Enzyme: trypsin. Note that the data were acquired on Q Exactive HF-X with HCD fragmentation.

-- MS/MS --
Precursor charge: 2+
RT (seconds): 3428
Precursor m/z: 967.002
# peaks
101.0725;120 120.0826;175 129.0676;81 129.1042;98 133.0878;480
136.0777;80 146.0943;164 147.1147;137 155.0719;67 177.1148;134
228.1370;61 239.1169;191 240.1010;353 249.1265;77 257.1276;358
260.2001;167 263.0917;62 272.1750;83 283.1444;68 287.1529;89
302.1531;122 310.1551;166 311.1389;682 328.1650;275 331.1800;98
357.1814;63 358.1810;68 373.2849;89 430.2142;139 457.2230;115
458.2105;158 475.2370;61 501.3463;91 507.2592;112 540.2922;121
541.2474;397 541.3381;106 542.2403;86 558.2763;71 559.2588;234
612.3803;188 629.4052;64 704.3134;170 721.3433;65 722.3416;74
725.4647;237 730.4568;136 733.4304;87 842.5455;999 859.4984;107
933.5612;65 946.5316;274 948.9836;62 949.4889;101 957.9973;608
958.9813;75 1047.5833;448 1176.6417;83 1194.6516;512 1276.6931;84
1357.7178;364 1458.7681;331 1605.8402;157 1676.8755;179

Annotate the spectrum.
311.1389  b3-NH3
957.9973  p-H2O^2+
1194.6516  y10
1047.5833  y9
1357.7178  y11
257.1276  b2
240.1010  b2-NH3
1458.7681  y12
328.1650  b3
946.5316  y8
559.2588  b5-NH3
239.1169  b2-H2O
612.3803  y5-NH3
1676.8755  y14
120.0826  immonium F
260.2001  y2
310.1551  b3-H2O
458.2105  b4-NH3
1605.8402  y13
147.1147  y1
730.4568  y6
101.0725  a1
457.2230  b4-H2O
859.4984  y7
129.1042  y1-H2O
501.3463  y4
373.2849  y3
1176.6417  y10-H2O
136.0777  immonium Y
249.1265  int(FT)
558.2763  b5-H2O
721.3433  b6-H2O
629.4052  y5
475.2370  b4

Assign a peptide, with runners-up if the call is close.
QQAFTYFTSETQQILK
Conf.: 0.99

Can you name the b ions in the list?
b2, b3 and b4.